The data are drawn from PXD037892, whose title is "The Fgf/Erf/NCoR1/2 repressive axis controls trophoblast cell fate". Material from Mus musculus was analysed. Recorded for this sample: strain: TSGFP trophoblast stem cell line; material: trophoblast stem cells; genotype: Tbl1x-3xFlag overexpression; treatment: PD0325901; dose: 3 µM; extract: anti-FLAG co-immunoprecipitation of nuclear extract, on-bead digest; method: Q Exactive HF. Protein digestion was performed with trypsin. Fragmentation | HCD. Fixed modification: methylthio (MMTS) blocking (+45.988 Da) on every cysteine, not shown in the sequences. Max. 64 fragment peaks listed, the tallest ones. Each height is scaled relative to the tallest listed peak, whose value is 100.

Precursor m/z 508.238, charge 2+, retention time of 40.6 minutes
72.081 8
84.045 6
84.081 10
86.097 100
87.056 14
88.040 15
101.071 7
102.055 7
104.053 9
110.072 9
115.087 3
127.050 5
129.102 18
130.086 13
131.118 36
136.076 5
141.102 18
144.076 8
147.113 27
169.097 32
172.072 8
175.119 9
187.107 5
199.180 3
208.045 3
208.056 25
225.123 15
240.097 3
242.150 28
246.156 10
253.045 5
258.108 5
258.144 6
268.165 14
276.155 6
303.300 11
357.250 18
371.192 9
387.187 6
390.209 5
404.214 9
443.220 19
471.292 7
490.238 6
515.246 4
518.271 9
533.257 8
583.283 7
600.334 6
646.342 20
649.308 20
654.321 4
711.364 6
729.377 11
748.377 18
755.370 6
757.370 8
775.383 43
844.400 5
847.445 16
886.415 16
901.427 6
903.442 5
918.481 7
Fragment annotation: 147.113 -> y1+; 357.250 -> y3+; 471.292 -> y4+; 600.334 -> y5+; 729.377 -> y6+; 844.400 -> y7+; 901.427 -> y8+; 172.072 -> b2+; 129.102 -> y1-H2O+; 130.086 -> y1-NH3+; 711.364 -> y6-H2O+; 87.056 -> a1+; 144.076 -> a2+; 84.045 -> imm. E-H2O; 84.081 -> imm. K-NH3; 86.097 -> imm. L/I; 88.040 -> imm. D; 102.055 -> imm. E
Match: NGDEENPLK
Certainty: very strong, 99%
Other possibilities: nothing close
PTMs: none; Molecular formula: C41H66N12O18; Cleavages seen: 7 of 8; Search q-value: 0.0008; Protein match: RNA-binding protein 5 (Rbm5, Q91YE7); Position in protein: 605-613
Another precursor seems to contribute: LQELEQEK [z=2] - 242.150 -> b2+; 276.155 -> y2+; 371.192 -> b3+; 404.214 -> y3+; 533.257 -> y4+; 646.342 -> y5+; 775.383 -> y6+; 903.442 -> y7+